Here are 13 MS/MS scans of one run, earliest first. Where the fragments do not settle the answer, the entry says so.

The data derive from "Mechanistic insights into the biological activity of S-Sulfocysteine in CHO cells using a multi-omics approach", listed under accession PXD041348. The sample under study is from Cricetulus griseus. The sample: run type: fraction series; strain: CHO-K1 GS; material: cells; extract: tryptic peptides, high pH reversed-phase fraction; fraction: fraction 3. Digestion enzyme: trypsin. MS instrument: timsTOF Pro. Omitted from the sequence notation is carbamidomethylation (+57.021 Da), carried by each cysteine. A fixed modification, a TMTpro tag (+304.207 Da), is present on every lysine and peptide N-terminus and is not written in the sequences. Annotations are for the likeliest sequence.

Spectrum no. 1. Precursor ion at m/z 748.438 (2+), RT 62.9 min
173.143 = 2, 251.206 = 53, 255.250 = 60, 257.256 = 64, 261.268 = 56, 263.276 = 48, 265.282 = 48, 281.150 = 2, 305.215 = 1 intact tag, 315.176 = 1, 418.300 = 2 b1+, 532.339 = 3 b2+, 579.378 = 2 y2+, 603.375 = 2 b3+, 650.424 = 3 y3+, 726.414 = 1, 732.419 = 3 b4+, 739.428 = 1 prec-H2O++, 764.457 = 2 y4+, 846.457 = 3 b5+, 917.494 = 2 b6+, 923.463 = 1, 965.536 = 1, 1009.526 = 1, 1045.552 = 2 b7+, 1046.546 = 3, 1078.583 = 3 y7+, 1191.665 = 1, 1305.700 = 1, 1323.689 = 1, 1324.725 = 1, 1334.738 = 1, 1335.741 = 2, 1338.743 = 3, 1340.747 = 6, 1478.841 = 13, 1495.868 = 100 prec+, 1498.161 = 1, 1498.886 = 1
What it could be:
* LNAENAQK [0.90]
Mods: only the fixed ones
Elemental formula: C52[13C]14H112N14[15N]4O20
Calculated mass: 1494.8651 Da
Share of listed intensity explained: 26%
Residues the ladder does not order: none

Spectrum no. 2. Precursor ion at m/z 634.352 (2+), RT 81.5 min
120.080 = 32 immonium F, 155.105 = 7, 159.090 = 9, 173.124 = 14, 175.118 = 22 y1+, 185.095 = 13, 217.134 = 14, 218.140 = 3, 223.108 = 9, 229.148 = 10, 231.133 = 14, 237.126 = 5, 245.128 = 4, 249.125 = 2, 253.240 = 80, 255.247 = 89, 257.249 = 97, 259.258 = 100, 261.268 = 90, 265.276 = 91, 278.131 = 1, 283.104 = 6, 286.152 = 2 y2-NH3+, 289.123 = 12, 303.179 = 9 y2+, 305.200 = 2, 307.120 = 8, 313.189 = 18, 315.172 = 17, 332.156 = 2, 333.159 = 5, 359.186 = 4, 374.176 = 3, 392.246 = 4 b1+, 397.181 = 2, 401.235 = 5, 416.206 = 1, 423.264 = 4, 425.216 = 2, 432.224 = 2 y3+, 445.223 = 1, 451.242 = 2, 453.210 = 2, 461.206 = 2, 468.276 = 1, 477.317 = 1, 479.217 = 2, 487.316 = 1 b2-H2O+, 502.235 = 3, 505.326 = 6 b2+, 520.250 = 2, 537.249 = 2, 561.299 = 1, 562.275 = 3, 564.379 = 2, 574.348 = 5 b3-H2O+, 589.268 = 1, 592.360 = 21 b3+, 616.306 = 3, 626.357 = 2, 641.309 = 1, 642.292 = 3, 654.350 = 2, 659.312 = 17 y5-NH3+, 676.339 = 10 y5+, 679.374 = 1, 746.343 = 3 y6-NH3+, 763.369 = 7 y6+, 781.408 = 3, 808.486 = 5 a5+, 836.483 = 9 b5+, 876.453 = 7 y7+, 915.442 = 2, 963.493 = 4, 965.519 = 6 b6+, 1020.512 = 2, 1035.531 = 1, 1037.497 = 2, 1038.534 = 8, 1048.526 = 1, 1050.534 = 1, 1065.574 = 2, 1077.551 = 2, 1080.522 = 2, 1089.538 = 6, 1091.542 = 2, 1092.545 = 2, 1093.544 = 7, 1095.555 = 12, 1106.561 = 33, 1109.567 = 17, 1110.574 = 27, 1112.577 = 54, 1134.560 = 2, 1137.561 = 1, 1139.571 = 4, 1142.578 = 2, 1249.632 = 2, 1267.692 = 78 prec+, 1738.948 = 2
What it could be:
* SLSPFEQR [0.70]

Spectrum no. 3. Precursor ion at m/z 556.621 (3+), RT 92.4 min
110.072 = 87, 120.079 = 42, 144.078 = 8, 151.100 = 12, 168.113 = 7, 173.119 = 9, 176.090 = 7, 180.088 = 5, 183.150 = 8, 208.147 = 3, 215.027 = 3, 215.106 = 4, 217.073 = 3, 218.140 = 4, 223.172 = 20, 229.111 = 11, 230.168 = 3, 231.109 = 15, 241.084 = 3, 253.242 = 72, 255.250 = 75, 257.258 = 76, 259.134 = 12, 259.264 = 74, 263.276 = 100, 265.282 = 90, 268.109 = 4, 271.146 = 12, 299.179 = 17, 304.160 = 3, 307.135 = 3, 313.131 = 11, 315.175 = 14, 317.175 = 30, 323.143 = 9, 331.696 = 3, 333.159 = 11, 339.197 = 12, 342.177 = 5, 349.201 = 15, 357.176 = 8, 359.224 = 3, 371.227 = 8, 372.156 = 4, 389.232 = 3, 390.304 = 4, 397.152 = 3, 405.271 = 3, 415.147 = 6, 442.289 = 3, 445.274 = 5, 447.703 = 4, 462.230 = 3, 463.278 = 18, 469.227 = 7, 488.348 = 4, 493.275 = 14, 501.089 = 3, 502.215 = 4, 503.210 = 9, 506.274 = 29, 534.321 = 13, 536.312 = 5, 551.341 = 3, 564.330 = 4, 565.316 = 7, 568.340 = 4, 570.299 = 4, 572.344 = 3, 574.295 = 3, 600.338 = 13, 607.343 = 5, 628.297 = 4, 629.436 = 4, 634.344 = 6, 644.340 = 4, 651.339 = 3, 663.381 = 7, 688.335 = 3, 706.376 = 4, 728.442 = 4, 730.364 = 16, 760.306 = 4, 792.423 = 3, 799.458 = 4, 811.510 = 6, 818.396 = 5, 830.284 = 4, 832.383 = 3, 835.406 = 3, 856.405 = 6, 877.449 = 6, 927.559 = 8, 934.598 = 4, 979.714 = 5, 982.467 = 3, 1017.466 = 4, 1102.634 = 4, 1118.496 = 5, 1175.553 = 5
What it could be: unidentified

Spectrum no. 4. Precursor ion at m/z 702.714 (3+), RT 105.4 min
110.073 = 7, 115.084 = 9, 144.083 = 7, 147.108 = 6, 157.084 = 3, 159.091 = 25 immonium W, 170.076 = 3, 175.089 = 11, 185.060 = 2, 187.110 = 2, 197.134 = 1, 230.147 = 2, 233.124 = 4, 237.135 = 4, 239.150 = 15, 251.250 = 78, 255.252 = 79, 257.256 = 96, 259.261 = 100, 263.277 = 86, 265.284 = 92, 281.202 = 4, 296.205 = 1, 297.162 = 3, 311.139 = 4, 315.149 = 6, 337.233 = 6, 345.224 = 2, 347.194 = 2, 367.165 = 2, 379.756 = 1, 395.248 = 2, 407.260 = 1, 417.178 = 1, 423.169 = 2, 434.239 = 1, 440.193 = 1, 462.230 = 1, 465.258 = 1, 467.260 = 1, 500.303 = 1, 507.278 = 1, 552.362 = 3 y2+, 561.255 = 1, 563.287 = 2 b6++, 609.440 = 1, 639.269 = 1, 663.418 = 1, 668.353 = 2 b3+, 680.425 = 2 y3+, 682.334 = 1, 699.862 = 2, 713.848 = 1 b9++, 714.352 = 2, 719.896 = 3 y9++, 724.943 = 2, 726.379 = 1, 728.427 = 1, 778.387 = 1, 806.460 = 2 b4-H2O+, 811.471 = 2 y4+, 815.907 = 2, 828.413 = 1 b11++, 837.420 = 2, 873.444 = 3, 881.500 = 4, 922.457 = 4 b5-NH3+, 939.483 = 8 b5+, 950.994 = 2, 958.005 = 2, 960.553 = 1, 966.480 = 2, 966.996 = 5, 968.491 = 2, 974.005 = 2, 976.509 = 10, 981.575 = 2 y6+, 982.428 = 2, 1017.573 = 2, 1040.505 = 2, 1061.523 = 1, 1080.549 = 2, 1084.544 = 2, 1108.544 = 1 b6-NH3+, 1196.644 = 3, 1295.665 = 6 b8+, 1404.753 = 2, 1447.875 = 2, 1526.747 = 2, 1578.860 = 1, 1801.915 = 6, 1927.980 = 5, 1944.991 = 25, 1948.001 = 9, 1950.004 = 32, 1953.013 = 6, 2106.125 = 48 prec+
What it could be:
* TFDRDWVAMQTK [0.70]

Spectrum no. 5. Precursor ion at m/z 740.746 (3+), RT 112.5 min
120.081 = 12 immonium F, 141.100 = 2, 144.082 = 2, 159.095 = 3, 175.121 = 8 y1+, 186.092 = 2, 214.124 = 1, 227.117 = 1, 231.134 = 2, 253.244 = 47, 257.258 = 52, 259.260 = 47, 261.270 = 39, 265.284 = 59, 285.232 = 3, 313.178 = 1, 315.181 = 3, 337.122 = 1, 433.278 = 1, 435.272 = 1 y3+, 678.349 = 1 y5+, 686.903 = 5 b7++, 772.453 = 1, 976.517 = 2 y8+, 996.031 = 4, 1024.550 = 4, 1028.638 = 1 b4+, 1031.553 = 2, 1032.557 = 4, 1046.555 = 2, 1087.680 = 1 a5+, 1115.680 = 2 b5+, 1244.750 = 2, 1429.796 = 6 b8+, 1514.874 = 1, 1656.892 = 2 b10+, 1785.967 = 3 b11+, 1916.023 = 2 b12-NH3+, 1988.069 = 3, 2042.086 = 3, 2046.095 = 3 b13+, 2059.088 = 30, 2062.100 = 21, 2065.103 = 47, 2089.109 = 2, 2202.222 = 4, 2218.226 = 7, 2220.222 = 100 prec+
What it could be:
* KGSFSEQGINEFLR [0.90]
Mods: only the fixed ones
Elemental formula: C87[13C]14H160N22[15N]4O29
Calculated mass: 2219.2196 Da
Share of listed intensity explained: 27%
Residues the ladder does not order: K1-F4, F12-L13

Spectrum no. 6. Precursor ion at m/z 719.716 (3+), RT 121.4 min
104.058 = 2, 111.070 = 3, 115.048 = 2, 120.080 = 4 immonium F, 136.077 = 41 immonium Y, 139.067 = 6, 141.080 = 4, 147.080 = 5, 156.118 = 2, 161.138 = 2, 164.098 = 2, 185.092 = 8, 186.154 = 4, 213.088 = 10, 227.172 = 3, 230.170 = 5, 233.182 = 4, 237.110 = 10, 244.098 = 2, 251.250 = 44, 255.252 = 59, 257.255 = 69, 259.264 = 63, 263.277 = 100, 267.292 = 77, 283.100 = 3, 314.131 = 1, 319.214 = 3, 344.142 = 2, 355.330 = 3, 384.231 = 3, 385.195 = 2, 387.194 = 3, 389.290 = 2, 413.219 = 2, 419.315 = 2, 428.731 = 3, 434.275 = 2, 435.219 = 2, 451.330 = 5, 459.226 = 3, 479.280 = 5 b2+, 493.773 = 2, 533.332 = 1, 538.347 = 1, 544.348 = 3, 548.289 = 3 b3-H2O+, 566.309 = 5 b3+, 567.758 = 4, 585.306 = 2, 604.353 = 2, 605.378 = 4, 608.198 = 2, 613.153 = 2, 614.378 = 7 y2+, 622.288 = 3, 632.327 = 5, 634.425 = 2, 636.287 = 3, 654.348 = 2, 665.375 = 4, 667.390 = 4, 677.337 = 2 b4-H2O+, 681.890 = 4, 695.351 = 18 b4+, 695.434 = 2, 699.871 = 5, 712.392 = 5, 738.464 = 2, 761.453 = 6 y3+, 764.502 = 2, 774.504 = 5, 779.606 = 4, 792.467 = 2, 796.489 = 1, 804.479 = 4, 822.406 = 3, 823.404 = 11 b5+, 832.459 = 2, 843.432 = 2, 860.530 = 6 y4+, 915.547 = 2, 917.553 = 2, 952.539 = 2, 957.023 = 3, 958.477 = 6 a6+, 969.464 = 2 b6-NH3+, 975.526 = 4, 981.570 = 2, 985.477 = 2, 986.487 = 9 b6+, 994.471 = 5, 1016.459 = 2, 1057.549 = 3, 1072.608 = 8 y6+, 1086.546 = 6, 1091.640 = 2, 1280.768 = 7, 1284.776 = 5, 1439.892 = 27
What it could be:
* SSSEQYVPDVFYK [0.90]
Mods: only the fixed ones
Elemental formula: C87[13C]14H151N17[15N]4O30
Calculated mass: 2156.1287 Da
Share of listed intensity explained: 16%
Residues the ladder does not order: S1-S2, P8-D9, Y12-K13

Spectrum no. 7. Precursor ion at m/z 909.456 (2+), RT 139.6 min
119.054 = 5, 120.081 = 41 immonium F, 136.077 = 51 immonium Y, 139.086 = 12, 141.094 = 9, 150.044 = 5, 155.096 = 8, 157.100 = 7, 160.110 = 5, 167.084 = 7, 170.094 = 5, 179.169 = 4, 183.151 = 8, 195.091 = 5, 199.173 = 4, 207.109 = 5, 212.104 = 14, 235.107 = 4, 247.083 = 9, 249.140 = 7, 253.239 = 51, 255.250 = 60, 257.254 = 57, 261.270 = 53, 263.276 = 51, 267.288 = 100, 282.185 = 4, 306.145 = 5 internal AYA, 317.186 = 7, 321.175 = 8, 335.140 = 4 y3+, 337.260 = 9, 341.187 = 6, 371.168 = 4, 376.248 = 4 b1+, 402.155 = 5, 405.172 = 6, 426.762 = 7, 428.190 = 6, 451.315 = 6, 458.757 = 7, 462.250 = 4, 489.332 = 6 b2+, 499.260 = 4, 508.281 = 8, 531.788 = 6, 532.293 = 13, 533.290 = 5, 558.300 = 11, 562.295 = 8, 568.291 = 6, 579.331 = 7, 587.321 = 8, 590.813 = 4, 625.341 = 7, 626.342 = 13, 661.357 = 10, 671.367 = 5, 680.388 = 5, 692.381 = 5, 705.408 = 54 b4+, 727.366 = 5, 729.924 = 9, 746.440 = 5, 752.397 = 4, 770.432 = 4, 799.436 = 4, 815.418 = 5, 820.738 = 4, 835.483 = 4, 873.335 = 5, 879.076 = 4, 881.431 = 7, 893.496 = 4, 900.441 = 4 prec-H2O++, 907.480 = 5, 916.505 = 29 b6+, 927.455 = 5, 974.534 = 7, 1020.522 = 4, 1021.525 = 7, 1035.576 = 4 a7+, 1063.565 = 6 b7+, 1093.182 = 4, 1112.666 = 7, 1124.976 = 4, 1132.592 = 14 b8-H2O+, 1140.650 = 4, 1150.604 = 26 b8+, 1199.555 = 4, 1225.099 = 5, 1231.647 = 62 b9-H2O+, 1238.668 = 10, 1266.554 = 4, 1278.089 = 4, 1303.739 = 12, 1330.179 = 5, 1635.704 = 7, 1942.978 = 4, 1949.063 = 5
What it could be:
* AISEPNFSVAYANM [0.99]
Mods: only the fixed ones
Elemental formula: C75[13C]7H125N17[15N]2O25S
Calculated mass: 1816.8990 Da
Share of listed intensity explained: 26%
Residues the ladder does not order: S3-E4, P5-N6, V9-Y11, A12-M14

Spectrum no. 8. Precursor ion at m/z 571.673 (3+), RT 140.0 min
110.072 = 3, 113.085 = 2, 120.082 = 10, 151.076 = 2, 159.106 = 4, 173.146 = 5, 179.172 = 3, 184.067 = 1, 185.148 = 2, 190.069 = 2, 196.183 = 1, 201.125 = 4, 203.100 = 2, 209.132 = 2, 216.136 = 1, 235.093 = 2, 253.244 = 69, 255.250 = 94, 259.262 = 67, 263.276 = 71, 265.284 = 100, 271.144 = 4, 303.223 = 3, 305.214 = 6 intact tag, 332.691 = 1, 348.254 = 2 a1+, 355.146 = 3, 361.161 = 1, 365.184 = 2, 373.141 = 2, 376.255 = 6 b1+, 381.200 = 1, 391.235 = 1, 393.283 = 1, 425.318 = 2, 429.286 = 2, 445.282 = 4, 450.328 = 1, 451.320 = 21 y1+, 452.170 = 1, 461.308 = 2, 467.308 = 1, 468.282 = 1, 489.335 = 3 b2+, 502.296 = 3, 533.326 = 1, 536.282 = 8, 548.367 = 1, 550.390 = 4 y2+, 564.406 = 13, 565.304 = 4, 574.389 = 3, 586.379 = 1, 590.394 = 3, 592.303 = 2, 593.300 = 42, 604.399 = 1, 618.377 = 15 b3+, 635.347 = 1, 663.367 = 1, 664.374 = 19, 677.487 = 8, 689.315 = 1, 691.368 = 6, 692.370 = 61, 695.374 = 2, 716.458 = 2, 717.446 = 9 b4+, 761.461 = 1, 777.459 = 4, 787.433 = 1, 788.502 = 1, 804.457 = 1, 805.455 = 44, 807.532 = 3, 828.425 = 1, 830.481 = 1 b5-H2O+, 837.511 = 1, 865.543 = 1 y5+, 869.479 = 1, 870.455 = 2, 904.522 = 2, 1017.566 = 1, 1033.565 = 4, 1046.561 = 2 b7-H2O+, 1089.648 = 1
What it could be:
* ALEVMESVVK [0.65]

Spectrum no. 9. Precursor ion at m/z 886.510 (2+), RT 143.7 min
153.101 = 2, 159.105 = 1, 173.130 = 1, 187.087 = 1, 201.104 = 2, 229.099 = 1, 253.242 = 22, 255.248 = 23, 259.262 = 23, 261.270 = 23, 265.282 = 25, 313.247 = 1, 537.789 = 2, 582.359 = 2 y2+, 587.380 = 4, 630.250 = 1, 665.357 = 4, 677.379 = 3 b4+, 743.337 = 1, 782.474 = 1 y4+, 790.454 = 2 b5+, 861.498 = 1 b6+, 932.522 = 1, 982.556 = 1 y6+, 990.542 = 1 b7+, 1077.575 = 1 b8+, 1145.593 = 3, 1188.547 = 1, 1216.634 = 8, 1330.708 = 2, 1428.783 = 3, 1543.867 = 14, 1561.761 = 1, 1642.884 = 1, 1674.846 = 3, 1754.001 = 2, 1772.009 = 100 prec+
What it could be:
* SVADLAESIMK [0.90]
Mods: only the fixed ones
Elemental formula: C65[13C]14H136N14[15N]4O24S
Calculated mass: 1771.0047 Da
Share of listed intensity explained: 39%
Residues the ladder does not order: S1-D4, M10-K11

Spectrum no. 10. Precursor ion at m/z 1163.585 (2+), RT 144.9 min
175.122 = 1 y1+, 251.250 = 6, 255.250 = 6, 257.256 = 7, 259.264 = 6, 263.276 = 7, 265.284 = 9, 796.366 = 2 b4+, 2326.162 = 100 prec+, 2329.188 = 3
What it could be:
* MEACPPADAFIGFGGNVIR [0.60]

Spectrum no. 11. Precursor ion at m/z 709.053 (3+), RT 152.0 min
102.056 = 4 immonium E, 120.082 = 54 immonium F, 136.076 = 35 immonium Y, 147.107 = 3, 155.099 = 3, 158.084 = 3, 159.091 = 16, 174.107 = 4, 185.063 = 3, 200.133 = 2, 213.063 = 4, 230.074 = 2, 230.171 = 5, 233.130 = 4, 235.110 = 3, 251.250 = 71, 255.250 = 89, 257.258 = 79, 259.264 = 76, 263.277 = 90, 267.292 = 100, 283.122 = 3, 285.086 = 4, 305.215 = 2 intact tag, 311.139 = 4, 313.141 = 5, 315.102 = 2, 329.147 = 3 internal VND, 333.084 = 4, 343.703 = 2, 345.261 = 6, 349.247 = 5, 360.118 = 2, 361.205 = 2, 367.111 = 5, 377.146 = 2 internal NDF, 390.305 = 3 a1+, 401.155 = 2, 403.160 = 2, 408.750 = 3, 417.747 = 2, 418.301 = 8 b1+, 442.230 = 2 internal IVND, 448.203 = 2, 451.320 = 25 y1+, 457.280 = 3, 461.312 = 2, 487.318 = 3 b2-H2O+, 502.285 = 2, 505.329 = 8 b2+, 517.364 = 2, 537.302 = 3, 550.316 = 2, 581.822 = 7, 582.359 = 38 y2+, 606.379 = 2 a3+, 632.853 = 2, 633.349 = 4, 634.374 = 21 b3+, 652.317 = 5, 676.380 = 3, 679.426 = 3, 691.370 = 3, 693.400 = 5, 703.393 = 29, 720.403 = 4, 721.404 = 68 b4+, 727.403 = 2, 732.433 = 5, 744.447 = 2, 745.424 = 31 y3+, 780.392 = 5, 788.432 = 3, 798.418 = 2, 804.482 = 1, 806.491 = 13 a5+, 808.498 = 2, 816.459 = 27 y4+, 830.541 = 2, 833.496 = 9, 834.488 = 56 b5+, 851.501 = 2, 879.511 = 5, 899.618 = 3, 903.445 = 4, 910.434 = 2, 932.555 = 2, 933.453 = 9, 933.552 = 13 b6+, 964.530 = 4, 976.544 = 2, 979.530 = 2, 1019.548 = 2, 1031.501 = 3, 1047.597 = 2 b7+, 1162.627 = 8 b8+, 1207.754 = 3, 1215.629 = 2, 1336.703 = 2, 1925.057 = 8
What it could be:
* LSESIVNDFAYMK [0.99]
Mods: only the fixed ones
Elemental formula: C84[13C]14H155N17[15N]4O28S
Calculated mass: 2124.1422 Da
Share of listed intensity explained: 36%
Residues the ladder does not order: none

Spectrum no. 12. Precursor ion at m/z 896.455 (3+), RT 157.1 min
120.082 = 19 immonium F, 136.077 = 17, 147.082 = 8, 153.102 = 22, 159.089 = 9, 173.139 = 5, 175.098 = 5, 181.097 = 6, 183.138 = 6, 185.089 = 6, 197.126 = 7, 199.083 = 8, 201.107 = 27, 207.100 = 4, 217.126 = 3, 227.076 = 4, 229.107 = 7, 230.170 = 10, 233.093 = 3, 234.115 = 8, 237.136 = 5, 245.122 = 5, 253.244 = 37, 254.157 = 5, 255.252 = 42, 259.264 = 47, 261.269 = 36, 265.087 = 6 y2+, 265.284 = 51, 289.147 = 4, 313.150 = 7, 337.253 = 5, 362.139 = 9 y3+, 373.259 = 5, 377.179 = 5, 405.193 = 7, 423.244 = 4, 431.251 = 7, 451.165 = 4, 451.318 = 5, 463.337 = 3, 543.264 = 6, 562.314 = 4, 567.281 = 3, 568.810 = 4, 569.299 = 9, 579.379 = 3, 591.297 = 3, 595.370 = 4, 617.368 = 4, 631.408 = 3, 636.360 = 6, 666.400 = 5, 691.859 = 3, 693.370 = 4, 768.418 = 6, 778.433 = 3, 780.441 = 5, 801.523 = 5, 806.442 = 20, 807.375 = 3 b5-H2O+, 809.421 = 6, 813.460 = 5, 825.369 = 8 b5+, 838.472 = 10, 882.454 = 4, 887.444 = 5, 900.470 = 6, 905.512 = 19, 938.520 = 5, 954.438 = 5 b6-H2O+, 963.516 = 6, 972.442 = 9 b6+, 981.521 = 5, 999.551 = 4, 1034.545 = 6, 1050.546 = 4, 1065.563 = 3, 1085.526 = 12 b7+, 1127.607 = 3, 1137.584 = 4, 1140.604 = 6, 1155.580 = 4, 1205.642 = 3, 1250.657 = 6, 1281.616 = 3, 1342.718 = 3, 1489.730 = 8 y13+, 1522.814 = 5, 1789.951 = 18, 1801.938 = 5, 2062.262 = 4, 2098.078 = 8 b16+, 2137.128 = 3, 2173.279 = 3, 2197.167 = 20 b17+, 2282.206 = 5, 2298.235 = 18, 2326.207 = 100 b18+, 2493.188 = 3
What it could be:
* CSEGSFLLTTFPRPVTVEPMD [0.40]

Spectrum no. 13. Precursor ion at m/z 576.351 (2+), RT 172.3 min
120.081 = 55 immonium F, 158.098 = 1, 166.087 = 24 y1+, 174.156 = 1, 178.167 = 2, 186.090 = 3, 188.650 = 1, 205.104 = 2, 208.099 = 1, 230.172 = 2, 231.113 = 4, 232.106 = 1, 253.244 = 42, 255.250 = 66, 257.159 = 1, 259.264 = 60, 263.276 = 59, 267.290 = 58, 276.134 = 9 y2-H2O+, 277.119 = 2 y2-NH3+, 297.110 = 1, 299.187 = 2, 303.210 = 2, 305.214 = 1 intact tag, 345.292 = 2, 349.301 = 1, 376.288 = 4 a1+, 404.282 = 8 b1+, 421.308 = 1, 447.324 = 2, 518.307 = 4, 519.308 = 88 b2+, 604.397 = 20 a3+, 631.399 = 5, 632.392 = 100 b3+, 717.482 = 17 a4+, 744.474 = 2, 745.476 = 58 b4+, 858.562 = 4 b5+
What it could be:
* VDLLLQF [0.99]
Mods: only the fixed ones
Elemental formula: C49[13C]7H91N9[15N]2O14
Calculated mass: 1150.6923 Da
Share of listed intensity explained: 54%
Residues the ladder does not order: none